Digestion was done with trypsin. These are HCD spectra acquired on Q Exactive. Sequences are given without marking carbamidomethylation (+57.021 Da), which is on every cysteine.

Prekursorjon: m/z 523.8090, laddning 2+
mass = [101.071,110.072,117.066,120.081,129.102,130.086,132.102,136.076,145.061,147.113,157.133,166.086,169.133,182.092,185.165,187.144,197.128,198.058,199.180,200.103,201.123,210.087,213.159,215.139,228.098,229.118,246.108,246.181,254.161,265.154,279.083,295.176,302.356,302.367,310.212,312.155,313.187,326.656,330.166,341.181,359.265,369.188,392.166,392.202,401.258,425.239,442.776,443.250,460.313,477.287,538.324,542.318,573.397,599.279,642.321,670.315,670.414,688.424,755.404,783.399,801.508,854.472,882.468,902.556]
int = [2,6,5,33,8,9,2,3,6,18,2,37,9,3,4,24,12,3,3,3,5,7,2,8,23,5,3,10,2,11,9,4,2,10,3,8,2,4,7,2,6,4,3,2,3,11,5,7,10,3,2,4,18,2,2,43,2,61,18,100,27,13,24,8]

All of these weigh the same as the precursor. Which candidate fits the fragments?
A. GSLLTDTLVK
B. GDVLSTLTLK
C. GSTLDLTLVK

C, which is GSTLDLTLVK. b and y ions matched to peaks: 6 for A, 1 for B and 11 for C.

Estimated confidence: 0.99
Labelled peaks:
117.07: a_2
129.10: y_1-H2O
130.09: y_1-NH3
145.06: b_2
147.11: y_1
228.10: b_3-H2O
246.11: b_3
246.18: y_2
312.16: internal-TLD-H2O
330.17: internal-TLD
341.18: b_4-H2O
359.27: y_3
401.26: y_7^2+
442.78: y_8-H2O^2+
443.25: internal-TLDL
460.31: y_4
573.40: y_5
670.41: y_6-H2O
688.42: y_6
801.51: y_7
902.56: y_8